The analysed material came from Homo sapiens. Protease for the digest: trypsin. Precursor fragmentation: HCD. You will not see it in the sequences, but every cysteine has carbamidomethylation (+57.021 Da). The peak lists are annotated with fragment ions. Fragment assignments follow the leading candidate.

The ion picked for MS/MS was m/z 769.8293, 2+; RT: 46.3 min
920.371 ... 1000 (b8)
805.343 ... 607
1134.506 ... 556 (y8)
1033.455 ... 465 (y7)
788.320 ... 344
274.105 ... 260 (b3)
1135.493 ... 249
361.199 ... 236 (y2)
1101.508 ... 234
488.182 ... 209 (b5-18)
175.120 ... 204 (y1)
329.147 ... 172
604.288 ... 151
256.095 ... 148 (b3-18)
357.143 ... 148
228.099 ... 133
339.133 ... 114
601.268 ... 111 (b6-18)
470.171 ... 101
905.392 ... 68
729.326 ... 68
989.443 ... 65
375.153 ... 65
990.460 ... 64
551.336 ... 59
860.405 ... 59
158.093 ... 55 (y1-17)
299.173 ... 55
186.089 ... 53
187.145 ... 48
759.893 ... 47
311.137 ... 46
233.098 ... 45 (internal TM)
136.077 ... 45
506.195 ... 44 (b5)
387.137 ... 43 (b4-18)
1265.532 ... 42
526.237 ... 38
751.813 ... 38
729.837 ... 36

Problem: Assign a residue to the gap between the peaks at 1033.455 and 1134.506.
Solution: Between the peaks lies a gap of 101.051, matching threonine (T), for which the residue mass is 101.048.

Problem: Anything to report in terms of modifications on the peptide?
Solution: Yes, it bears deamidation on Q9.

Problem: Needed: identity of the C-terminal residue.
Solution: R (arginine).

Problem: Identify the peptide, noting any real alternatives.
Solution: DGTMTIDWQ(deam)EWR, probability 0.85; alternatively something unlisted, probability 0.15

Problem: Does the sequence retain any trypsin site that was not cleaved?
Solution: Count: 0.

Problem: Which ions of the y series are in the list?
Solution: y1, y2, y7 and y8.